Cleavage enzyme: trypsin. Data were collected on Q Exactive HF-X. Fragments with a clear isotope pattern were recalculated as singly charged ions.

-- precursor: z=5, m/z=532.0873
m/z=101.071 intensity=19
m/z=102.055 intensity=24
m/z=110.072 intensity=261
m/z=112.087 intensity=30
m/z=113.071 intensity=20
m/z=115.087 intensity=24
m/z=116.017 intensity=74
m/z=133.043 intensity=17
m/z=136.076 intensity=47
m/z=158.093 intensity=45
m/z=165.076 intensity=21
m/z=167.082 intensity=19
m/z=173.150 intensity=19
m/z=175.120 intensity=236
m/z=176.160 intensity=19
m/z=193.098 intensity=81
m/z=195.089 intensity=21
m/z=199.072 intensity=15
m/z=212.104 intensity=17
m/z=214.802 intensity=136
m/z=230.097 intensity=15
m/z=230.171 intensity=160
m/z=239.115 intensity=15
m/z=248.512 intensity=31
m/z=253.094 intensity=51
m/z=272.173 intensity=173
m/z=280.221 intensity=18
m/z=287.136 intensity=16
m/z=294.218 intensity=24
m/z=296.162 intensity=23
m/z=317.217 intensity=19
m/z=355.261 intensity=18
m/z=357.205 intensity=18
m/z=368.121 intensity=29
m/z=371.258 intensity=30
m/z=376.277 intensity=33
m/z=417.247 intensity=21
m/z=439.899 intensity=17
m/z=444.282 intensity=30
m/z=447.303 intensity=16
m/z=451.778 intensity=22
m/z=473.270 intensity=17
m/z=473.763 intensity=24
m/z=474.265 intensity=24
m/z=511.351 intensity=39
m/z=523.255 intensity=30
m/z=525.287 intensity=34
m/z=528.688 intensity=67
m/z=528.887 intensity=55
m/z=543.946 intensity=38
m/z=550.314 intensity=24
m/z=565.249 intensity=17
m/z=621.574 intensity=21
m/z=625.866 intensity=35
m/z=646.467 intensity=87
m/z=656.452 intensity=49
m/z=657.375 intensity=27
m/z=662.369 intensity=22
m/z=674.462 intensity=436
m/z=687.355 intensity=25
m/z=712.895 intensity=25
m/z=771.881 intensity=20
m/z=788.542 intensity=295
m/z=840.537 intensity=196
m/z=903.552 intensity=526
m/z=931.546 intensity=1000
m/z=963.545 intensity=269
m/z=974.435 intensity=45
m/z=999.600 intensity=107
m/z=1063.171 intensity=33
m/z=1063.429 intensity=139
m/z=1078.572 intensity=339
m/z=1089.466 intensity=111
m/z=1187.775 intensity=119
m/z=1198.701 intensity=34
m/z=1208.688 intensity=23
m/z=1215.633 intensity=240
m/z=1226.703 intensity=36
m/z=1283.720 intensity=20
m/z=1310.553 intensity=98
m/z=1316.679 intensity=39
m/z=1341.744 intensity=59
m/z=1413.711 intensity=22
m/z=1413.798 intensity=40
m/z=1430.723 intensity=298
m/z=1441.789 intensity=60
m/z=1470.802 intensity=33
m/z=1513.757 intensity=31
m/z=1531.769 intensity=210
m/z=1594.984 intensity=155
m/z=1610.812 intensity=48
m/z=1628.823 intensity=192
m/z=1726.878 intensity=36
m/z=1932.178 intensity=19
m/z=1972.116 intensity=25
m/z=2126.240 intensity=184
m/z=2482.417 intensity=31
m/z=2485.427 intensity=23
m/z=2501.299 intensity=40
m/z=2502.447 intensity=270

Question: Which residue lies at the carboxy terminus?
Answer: Arginine, R.

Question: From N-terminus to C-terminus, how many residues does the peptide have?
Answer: Length: 18 residues.

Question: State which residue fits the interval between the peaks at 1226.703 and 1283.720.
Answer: Here the gap is 57.017, a match for glycine (G) with its residue mass of 57.021.

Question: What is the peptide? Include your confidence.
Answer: [TMT6plex]-K[TMT6plex]SPC[Carbamidomethyl]PPTGGTHDQSSK[TMT6plex]ER - 99%

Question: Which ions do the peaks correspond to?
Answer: b4 (931.546), a4 (903.552), b2 (674.462), y7 (1078.572), y11 (1430.723), y6 (963.545), H immonium (110.072), y8 (1215.633), y1 (175.120), y12 (1531.769), y13 (1628.823), whole tag (230.171), a2 (646.467), parent-NH3^5 (528.688), b10 (1441.789), parent-NH3^5 iso1 (528.887), int. HD (253.094), b2-H2O (656.452), y13-H2O (1610.812), y1-NH3 (158.093), a10 (1413.798), y9 (1316.679), b7 (1226.703), a7 (1198.701), y12-H2O (1513.757), R-NH3 immonium (112.087), y10++ (687.355), y6-NH3++ iso1 (474.265), b1++ (294.218), y6-NH3++ (473.763), E immonium (102.055), int. PPT (296.162), b7-H2O (1208.688), b8 (1283.720), Q immonium (101.071), y6-H2O++ (473.270), C(cam) immonium (133.043), y2-NH3 (287.136), int. TH (239.115)

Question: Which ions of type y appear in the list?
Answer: y1, y6, y7, y8, y9, y10, y11, y12 and y13.

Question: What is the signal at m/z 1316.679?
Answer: Ion y9 is the peak at m/z 1316.679: the last 9 residues (THDQSSKER), charge 1+.

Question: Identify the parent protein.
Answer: Protein Shroom4 (SHROOM4, Q9ULL8), residues 458 to 475.

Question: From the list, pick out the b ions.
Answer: b1, b2, b4, b7, b8 and b10.